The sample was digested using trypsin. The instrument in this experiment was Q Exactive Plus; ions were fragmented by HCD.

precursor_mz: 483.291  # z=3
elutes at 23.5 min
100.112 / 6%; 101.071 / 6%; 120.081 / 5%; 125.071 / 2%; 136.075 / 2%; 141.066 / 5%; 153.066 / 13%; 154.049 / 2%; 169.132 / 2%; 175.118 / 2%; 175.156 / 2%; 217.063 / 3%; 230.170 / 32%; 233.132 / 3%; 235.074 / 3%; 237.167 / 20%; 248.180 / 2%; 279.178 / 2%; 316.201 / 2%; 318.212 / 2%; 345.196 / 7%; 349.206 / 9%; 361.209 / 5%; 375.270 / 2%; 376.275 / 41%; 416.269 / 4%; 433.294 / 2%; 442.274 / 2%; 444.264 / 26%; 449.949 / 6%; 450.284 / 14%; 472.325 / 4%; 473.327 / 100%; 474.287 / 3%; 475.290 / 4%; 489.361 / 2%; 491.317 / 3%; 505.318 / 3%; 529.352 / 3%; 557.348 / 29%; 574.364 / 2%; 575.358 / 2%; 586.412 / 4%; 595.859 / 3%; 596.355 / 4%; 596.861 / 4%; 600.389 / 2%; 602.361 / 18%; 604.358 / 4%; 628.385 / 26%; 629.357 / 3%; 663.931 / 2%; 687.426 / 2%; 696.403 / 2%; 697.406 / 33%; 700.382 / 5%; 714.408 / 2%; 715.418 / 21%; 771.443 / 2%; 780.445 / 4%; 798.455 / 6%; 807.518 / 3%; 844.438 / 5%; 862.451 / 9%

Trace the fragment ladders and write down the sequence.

Neutral precursor mass: 1446.851 Da, from m/z 483.291 at charge 3+.

The y-ion series, read from the C-terminus, with a start of 19.018 (water plus a proton):
y1 376.275: +357.257 = K(+229.16)
y2 473.327: +97.052 = P
y3 586.412: +113.085 = L/I
From the last y ion up to MH+: 861.45 = a gap (residues unknown)

b ladder (N-terminus first), start = proton (1.007):
b1 345.196: +344.189 = D with the terminal +229.16
b2 444.264: +99.068 = V
b3 557.348: +113.084 = L/I
b4 628.385: +71.037 = A
b5 715.418: +87.033 = S
b6 862.451: +147.033 = M(+15.99)
The last b ion falls 567.40 short of MH+ minus water, which corresponds to a gap (residues unknown)

matched_peptide = (tmt)-DVLASM(ox)IPK(tmt); calculated_mass = 1446.852 Da. Note that the steps do not separate L from I.

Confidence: 99%
Ion assignments: {"SM(ox)-H2O internal": 217.063, "tag ion": 230.170, "SM(ox) internal": 235.074, "y2^2+": 237.167, "b1": 345.196, "y1": 376.275, "a2": 416.269, "b2": 444.264, "y2": 473.327, "a3": 529.352, "b3": 557.348, "y3": 586.412, "a4": 600.389, "b4": 628.385, "a5": 687.426, "b5-H2O": 697.406, "b5": 715.418, "b6-CH4SO": 798.455, "b6-H2O": 844.438, "b6": 862.451}